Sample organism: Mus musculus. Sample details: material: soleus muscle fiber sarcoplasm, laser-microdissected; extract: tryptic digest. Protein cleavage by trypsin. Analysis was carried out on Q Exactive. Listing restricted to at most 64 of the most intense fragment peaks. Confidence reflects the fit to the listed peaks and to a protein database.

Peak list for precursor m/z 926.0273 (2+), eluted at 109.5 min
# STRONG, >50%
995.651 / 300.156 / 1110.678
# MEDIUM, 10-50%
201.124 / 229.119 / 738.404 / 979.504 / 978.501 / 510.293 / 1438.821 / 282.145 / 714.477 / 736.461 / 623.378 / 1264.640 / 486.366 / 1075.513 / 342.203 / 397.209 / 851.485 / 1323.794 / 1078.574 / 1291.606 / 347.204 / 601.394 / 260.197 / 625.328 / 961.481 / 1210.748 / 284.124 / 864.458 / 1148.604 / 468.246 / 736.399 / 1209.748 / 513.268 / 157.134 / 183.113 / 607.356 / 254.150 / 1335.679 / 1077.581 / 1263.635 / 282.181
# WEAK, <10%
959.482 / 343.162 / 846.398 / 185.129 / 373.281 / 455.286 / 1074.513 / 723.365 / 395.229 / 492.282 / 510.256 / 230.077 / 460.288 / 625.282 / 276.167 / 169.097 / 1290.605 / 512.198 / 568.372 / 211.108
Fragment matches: y2 = 260.20, y3 = 373.28, y4 = 486.37, y5 = 601.39, y6 = 714.48, y9 = 995.65, y10 = 1110.68, y11 = 1209.75, y12 = 1323.79, y13 = 1438.82, b2 = 229.12, b3 = 300.16, b2-H2O = 211.11, b3-H2O = 282.15, b4-H2O = 395.23, b5-H2O = 510.26, b6-NH3 = 625.28, b7-H2O = 723.37, a2 = 201.12, int AL-CO = 157.13, int PA = 169.10, int AL = 185.13, int DN = 230.08, int PAI = 282.18, int DPA = 284.12, int ILD = 342.20, int LDN = 343.16, int DPAI = 397.21, int ILDL = 455.29, int PAILD = 510.29, int PAILDL = 623.38, y11 13C = 1210.75
Candidate sequences:
1) EVALDNVDPAILDLIIK | very strong
Monoisotopic mass: 1850.0401 Da
Error: -0.0 ppm
Explained intensity: 60%
Cleavages seen: 12 of 16
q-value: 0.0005
From protein: Kelch-like protein 41 (Klhl41, A2AUC9)
Protein positions: 73-89
Order taken from the database: E1-V2, P9-I11, I16-K17